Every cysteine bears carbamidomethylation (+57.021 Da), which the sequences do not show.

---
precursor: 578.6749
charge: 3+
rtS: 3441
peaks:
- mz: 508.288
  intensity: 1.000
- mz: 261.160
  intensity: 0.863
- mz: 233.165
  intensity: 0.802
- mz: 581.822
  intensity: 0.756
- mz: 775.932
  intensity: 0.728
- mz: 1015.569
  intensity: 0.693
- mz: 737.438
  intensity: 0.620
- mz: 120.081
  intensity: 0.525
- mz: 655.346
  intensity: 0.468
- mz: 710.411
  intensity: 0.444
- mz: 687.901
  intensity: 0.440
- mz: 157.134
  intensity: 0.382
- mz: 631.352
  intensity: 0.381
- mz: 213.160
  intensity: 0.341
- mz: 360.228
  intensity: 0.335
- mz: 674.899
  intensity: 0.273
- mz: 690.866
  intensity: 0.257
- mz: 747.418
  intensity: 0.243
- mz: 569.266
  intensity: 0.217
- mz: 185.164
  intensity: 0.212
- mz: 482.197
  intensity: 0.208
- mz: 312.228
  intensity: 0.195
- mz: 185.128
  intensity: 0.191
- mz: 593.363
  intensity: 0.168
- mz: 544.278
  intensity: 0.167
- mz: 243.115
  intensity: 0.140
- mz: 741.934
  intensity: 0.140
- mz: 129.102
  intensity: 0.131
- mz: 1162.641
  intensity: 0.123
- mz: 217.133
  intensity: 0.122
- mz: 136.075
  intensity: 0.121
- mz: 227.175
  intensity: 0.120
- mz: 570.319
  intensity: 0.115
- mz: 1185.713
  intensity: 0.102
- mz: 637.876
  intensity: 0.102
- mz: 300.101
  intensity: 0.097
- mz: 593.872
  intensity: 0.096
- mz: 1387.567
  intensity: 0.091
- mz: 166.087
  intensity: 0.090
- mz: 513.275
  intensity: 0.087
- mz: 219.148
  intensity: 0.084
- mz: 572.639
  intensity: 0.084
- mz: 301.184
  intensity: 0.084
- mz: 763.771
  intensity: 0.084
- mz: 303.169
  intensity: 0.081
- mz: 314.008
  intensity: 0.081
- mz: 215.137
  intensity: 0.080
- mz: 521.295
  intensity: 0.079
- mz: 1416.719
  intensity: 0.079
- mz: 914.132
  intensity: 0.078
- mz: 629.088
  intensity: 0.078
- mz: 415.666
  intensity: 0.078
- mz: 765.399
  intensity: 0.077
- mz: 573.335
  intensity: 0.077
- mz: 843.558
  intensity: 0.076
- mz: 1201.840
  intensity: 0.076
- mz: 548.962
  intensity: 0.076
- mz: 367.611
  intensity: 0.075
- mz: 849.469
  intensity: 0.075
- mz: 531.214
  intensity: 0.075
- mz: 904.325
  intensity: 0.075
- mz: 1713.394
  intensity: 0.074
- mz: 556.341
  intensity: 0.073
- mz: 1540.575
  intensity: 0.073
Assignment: FLVIVFPFSNIRPGK (fairly confident, 90%)
Elemental formula: C86H132N20O18 | Monoisotopic mass: 1733.0028 Da | Share of listed intensity explained: 52% | Bonds covered: 6 of 14 | Observed mass: 1733.003 Da | Order taken from the database: F1-L2, P7-R12, P13-K15
Ions assigned: imm F 120.081, y1-H2O 129.102, int(LV-CO) 185.164, int(LV) 213.160, a2 233.165, b2 261.160, y3 301.184, int(VIV) 312.228, b3 360.228, y9++ 508.288, y10++ 581.822, y11++ 631.352, y12++ 687.901, y13++ 737.438, y9 1015.569, y10 1162.641

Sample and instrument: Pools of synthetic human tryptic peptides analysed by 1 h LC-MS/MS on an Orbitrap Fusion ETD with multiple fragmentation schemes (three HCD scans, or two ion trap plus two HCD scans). How were the ions fragmented? By HCD. Origin: chemical peptide synthesis.